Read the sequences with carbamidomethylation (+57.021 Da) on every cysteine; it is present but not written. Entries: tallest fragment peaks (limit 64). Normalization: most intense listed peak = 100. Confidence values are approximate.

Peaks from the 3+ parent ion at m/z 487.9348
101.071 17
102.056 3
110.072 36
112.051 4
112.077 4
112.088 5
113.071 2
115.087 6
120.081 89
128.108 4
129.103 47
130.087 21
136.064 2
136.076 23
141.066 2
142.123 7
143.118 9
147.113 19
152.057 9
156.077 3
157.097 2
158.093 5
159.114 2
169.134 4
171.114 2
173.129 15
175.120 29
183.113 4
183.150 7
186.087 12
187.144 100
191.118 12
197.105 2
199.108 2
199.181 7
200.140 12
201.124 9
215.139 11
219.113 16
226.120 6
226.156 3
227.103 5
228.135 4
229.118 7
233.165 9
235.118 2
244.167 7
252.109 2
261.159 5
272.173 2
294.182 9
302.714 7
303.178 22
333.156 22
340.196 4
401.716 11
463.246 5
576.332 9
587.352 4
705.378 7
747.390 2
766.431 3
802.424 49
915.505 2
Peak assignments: 187.144 [a2], 120.081 [F immonium], 802.424 [y6], 175.120 [y1], 333.156 [FAN internal], 219.113 [FA internal], 186.087 [AN internal], 200.140 [NL-CO internal], 191.118 [FA-CO internal], 215.139 [b2], 401.716 [y6 2+], 576.332 [y4], 233.165 [IF-CO internal], 705.378 [y5], 227.103 [PE internal], 463.246 [y3], 112.088 [R-NH3 immonium], 261.159 [IF internal], 158.093 [y1-NH3], 228.135 [NL internal], 102.056 [E immonium], 915.505 [y7], 199.108 [PE-CO internal]
Interpretation: TIFANLPEICKR (confidence 99%)
Formula: C65H108N18O18S; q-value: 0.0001; Protein match: Eukaryotic translation initiation factor 2 beta subunit (NCU04640, V5IMJ8); Position in protein: 209-220; Protein's organism: Neurospora crassa; Order not shown by the fragments: T1-I2, F3-N5, C10-K11

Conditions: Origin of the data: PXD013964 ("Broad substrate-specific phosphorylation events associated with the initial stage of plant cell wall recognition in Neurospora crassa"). In terms of species, the sample is from Neurospora crassa. Proteins were cut into peptides with trypsin. Instrument = Q Exactive.